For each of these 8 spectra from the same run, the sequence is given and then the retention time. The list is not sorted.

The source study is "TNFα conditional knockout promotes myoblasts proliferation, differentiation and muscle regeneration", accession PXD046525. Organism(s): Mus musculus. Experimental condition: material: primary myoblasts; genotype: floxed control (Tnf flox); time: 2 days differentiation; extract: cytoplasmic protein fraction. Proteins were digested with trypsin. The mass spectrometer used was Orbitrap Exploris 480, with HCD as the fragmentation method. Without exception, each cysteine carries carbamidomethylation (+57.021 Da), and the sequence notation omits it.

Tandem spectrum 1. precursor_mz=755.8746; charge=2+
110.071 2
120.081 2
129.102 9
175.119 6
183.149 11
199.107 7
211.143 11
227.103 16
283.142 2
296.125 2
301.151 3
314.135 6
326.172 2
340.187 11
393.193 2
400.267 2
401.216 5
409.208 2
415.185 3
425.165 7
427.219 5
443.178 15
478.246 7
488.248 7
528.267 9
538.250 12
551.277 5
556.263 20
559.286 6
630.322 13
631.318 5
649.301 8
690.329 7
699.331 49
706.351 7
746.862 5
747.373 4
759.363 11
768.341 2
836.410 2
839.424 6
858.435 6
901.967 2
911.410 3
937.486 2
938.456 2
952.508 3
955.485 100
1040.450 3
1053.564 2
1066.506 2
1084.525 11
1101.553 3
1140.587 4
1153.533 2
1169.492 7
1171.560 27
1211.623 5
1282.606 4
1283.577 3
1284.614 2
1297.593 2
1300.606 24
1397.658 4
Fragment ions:
955.485	y9
699.331	y13(2+)
1171.560	y11
1300.606	y12
556.263	b5
227.103	int PE
443.178	int PESE
630.322	y6
538.250	b5-H2O
759.363	y7
211.143	b2
340.187	b3
183.149	a2
1084.525	y10
528.267	a5
690.329	y13-H2O(2+)
488.248	y4
478.246	y9(2+)
199.107	int PE-CO
559.286	y5
175.119	y1
858.435	y8
314.135	int PES
401.216	y3
746.862	prec-H2O(2+)
427.219	b4
1397.658	y13
1283.577	y12-NH3
409.208	b4-H2O
326.172	int EPV
938.456	y9-NH3
296.125	int PES-H2O
Call: LPESEPVEAASPER
Match confidence: 99%
Eluted at 26.4 min

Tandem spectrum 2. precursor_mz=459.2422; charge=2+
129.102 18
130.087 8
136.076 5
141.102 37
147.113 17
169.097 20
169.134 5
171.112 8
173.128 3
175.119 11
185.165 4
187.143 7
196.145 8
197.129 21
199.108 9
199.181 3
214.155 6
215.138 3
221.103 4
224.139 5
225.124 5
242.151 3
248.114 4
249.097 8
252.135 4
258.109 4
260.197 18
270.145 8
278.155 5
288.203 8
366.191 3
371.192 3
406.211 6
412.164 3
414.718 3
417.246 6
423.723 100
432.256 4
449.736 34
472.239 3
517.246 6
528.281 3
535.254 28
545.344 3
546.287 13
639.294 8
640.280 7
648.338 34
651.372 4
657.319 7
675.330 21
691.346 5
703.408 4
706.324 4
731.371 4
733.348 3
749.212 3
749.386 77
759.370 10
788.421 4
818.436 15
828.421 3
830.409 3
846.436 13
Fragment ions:
423.723	y7(2+)
749.386	y6
141.102	a2
648.338	y5
535.254	y4
197.129	int TI-H2O
169.097	b2
129.102	y1-H2O
147.113	y1
846.436	y7
199.108	int PT
270.145	b3
130.087	y1-NH3
171.112	int PT-CO
187.143	int TI-CO
517.246	y4-H2O
406.211	y3
278.155	y2
731.371	y6-H2O
258.109	int EQ
252.135	b3-H2O
366.191	y6-H2O(2+)
414.718	y7-H2O(2+)
215.138	int TI
371.192	int IEQ
828.421	y7-H2O
242.151	a3
472.239	int TIEQ
Call: APTIEQMK
Match confidence: 99%
Eluted at 18.3 min

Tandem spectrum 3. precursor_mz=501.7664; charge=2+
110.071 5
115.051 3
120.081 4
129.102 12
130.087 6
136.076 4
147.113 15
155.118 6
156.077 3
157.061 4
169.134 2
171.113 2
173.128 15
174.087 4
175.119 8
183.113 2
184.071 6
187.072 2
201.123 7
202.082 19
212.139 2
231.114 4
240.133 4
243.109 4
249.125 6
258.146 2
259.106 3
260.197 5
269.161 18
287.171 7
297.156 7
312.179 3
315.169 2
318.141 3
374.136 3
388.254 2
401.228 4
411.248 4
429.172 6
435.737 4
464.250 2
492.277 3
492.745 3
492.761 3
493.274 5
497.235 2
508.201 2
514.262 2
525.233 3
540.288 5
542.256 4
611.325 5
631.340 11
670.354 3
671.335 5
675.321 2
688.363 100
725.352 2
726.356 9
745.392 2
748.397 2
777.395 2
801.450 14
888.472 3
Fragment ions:
688.363	y6
202.082	b3
173.128	int SL-CO
147.113	y1
801.450	y7
129.102	y1-H2O
631.340	y5
287.171	a4
297.156	b4-H2O
201.123	int SL
429.172	int GENQ
130.087	y1-NH3
184.071	b3-H2O
260.197	y2
671.335	y6-NH3
240.133	int GSL-H2O
174.087	a3
243.109	int NQ
401.228	y7(2+)
435.737	y8-H2O(2+)
115.051	b2
888.472	y8
492.761	prec-H2O(2+)
670.354	y6-H2O
187.072	int GE
183.113	int SL-H2O
258.146	int GSL
388.254	y3
315.169	b4
464.250	y9-H2O(2+)
171.113	int LG
Call: GGSLGENQIK
Match confidence: 99%
Eluted at 12.8 min

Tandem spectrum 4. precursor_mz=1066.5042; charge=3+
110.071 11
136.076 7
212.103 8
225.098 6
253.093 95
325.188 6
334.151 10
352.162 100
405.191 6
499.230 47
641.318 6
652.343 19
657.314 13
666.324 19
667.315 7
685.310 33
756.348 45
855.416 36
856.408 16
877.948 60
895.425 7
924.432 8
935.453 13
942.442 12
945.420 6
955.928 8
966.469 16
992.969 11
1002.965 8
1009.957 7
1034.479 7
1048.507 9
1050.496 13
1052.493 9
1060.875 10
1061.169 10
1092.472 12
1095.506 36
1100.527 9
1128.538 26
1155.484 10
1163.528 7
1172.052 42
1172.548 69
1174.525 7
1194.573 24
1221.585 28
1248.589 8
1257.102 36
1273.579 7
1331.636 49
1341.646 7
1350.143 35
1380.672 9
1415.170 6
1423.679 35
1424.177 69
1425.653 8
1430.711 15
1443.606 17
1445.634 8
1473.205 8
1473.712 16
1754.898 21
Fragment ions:
352.162	b3
253.093	b2
1424.177	y26(2+) iso1
1172.548	y22(2+) iso1
877.948	y16(2+)
1331.636	y12
499.230	b4
756.348	b6
1172.052	y22(2+)
1257.102	y24(2+)
1095.506	y10
855.416	b7
1423.679	y26(2+)
1350.143	y25(2+)
685.310	b5
1221.585	y23(2+)
1128.538	y21(2+)
1194.573	y11
1754.898	y16
666.324	y12(2+)
652.343	y6
1443.606	b13
1473.712	y27(2+) iso1
966.469	y9
1430.711	y13
935.453	y17(2+)
657.314	y12-H2O(2+)
1050.496	y19(2+)
942.442	b8
992.969	y18(2+)
110.071	immonium H
334.151	b3-H2O
212.103	int PN
924.432	b8-H2O
1473.205	y27(2+)
1248.589	y24-NH3(2+)
1273.579	b23(2+)
895.425	y8
1341.646	y25-NH3(2+)
136.076	immonium Y
1163.528	y22-NH3(2+)
1415.170	y26-NH3(2+)
225.098	a2
325.188	int PNL
405.191	int FWA
Call: DHVFWAVSGVDDDPNLVHVEAQDLSGGYR
Match confidence: 99%
Eluted at 77.8 min

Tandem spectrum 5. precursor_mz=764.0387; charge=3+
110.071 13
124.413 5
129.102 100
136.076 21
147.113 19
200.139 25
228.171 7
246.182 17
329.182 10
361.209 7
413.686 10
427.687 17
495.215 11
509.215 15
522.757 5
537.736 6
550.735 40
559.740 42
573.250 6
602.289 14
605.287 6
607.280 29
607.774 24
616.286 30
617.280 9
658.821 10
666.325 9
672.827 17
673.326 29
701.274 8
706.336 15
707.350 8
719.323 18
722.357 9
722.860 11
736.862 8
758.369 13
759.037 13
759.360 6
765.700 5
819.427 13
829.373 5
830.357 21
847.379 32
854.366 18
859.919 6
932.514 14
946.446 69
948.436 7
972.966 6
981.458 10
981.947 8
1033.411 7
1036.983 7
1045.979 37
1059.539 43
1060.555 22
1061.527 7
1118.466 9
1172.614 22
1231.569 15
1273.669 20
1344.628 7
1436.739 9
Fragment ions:
129.102	y1-H2O
946.446	y8
1059.539	y9
559.740	b10(2+)
550.735	b10-H2O(2+)
1045.979	y18(2+)
847.379	y7
616.286	b11(2+)
607.280	b11-H2O(2+)
200.139	b2
607.774	b11-NH3(2+)
1172.614	y10
136.076	immonium Y
830.357	y7-NH3
1273.669	y11
147.113	y1
719.323	y6
854.366	b8
246.182	y2
427.687	b8(2+)
672.827	b12(2+)
509.215	b9(2+)
1231.569	b11
110.071	immonium H
758.369	prec-NH3(3+)
722.860	b13(2+) iso1
981.458	y17(2+)
329.182	b3
1436.739	y12
722.357	b13(2+)
1118.466	b10
228.171	y2-H2O
1036.983	y18-H2O(2+)
361.209	y3
1344.628	b12
573.250	b5
605.287	y5
829.373	y7-H2O
Call: AKEEDSGHYTIIVQNEDDVK
Match confidence: 90%
Eluted at 28.6 min

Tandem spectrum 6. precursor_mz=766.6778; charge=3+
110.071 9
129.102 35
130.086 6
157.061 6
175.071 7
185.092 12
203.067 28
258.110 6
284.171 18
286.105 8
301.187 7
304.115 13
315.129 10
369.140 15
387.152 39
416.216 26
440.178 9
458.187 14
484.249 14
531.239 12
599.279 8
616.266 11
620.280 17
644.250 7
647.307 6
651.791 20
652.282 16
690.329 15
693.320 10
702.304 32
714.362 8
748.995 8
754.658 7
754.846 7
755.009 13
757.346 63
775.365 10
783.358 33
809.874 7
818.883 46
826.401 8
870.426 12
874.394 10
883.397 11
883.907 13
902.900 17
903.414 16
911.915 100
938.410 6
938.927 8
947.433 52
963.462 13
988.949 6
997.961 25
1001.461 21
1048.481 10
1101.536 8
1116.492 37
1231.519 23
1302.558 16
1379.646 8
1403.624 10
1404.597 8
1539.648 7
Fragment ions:
911.915	y17(2+)
947.433	y18(2+)
818.883	y15(2+)
387.152	b4-H2O
129.102	y1-H2O
783.358	y14(2+)
203.067	b2
997.961	y19(2+)
284.171	y2
902.900	y17-H2O(2+)
903.414	y17-NH3(2+)
690.329	y12(2+)
484.249	y4
458.187	b5-H2O
963.462	y8
304.115	b3
883.397	y16(2+)
1048.481	y20(2+)
874.394	y16-H2O(2+)
315.129	int GEAG
110.071	immonium H
826.401	y7
1379.646	y12
938.927	y18-NH3(2+)
599.279	y5
286.105	b3-H2O
754.846	y13(2+)
644.250	b7-H2O
175.071	a2
809.874	y15-H2O(2+)
988.949	y19-H2O(2+)
130.086	y1-NH3
938.410	y18-H2O(2+)
258.110	int AGE
Call: SDTTAGEAGESSELHQVDAEHK
Match confidence: 99%
Likely co-fragmented peptide: KTANDMIHAENMR, 2+, precursor 765.86. Ions: b3 301.187, y5 620.280, y7 870.426, y8 1001.461, y9 1116.492
Eluted at 14.4 min

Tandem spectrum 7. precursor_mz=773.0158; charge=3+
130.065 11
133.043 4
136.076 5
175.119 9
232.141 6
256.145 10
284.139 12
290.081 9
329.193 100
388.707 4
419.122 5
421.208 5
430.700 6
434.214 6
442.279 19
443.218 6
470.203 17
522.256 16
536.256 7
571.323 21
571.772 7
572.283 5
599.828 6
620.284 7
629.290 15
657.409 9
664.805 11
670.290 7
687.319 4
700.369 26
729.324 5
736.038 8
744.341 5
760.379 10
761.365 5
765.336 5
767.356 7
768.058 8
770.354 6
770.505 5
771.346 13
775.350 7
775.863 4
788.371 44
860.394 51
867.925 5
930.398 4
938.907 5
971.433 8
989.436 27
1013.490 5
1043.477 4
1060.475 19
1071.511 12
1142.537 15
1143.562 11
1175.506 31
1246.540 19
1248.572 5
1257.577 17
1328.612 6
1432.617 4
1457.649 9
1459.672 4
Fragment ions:
329.193	y3
860.394	y7
788.371	b6
1175.506	y10
989.436	y8
700.369	y6
571.323	y5
442.279	y4
1246.540	y11
1060.475	y9
470.203	int PWAD
1257.577	b10
629.290	b10(2+)
1142.537	b9
771.346	b6-NH3
284.139	int PW
1071.511	b8
664.805	b11(2+)
256.145	int PW-CO
760.379	a6
1457.649	b12
290.081	int EC
175.119	y1
971.433	y8-H2O
620.284	b10-H2O(2+)
571.772	b9(2+)
670.290	b5-NH3
536.256	b8(2+)
1328.612	b11
443.218	b7(2+)
430.700	y7(2+)
232.141	y2
770.354	b6-H2O
434.214	b7-H2O(2+)
419.122	int ECE
729.324	b12(2+)
765.336	y13(2+)
1432.617	y12
687.319	b5
133.043	immonium C(cam)
Call: QLRECTPWADAECEEIPGR
Match confidence: 99%
Eluted at 47.0 min

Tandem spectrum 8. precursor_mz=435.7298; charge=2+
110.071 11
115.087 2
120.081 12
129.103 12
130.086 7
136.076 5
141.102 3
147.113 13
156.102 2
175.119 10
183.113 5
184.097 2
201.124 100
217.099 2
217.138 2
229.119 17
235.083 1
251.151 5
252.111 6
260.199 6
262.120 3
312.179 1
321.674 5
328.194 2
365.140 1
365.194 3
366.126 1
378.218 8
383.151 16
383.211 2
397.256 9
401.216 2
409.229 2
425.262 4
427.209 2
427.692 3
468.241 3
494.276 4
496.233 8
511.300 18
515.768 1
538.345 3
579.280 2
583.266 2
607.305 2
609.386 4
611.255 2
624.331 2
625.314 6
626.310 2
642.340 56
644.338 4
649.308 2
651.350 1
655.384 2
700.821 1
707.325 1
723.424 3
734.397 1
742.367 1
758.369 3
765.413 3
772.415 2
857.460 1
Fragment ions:
201.124	a2
642.340	y5
511.300	y4
229.119	b2
383.151	int MNH
147.113	y1
129.103	y1-H2O
110.071	immonium H
397.256	y3
378.218	y6(2+)
496.233	int LMNH
130.086	y1-NH3
625.314	y5-NH3
252.111	int NH
260.199	y2
321.674	y5(2+)
251.151	int HL
494.276	y4-NH3
365.194	int NHL
707.325	b6-NH3
Call: DLMNHLK
Match confidence: 99%
Eluted at 20.4 min